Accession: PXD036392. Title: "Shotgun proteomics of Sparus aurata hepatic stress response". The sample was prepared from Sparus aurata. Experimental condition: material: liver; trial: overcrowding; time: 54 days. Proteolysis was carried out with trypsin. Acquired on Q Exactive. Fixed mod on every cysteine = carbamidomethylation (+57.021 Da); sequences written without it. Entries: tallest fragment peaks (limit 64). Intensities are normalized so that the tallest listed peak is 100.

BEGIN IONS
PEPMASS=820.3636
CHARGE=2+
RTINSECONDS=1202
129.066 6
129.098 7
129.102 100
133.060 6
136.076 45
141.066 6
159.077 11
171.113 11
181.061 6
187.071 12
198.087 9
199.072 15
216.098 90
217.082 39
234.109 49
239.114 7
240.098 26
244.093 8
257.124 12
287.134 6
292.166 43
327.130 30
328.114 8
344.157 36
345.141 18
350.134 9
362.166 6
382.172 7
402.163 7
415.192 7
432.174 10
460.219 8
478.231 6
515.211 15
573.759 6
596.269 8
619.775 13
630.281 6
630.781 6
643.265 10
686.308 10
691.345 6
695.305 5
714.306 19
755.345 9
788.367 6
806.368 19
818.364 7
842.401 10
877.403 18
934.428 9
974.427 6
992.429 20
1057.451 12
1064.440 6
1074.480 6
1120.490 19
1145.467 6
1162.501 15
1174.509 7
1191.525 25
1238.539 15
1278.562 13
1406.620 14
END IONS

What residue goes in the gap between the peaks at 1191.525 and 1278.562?
Between the peaks lies a gap of 87.037, matching serine (S), for which the residue mass is 87.032.

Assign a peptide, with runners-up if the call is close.
GEYKPSGSADQASQQS
Match probability: 0.99
Runners-up: none in contention

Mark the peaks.
immonium Y 136.076 | a2 159.077 | b2 187.071 | y2-H2O 216.098 | y2-NH3 217.082 | y2 234.109 | int(DQ) 244.093 | int(QQ) 257.124 | int(QAS) 287.134 | int(YK) 292.166 | y3-H2O 344.157 | y3-NH3 345.141 | b3 350.134 | y3 362.166 | int(SADQ) 402.163 | int(QASQ) 415.192 | y4-NH3 432.174 | b4-H2O 460.219 | b4 478.231 | int(PSGSAD) 515.211 | b12²⁺ 596.269 | y6-H2O 630.281 | b13-H2O²⁺ 630.781 | b14-NH3²⁺ 695.305 | b8-H2O 788.367 | b8 806.368 | b9 877.403 | b10-H2O 974.427 | b10 992.429 | b11 1120.490 | y12-NH3 1145.467 | y12 1162.501 | b12-NH3 1174.509 | b12 1191.525 | b13 1278.562 | b14 1406.620

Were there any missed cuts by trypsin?
None present.

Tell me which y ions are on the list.
y2, y3 and y12.

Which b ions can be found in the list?
b2, b3, b4, b8, b9, b10, b11, b12, b13 and b14.

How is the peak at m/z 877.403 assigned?
m/z: 877.403 | Ion: b9 | Description: the first 9 residues (GEYKPSGSA), charge 1+